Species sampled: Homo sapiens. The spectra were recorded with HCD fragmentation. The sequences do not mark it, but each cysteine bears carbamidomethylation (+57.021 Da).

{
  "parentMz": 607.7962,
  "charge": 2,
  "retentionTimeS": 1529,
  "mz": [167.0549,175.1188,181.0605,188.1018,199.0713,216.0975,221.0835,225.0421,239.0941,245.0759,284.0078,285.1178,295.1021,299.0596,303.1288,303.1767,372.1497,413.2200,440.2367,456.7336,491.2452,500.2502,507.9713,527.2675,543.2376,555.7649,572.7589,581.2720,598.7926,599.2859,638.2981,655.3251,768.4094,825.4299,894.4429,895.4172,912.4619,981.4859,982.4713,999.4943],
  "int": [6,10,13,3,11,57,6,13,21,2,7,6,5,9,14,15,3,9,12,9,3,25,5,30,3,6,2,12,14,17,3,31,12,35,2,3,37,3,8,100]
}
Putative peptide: SQSSGLQSHQR (prob. 99%)
PTMs: none; Chemical formula: C47H79N19O19; Calculated mass: 1213.5800 Da; Cleavages seen: 9 of 10; Organism: Homo sapiens; Neutral mass: 1213.578 Da; Residues whose order the peaks leave open: S1-Q2
Labelled peaks: {"175.1188": "y1", "303.1767": "y2", "440.2367": "y3", "527.2675": "y4", "655.3251": "y5", "768.4094": "y6", "825.4299": "y7", "413.2200": "y7++", "912.4619": "y8", "456.7336": "y8++", "999.4943": "y9", "500.2502": "y9++", "216.0975": "b2", "303.1288": "b3", "638.2981": "y5-NH3", "981.4859": "y9-H2O", "982.4713": "y9-NH3", "491.2452": "y9-H2O++", "555.7649": "y10-NH3++", "199.0713": "b2-NH3", "285.1178": "b3-H2O", "372.1497": "b4-H2O", "543.2376": "b6-NH3", "188.1018": "a2", "598.7926": "parent-H2O++", "599.2859": "parent-NH3++"}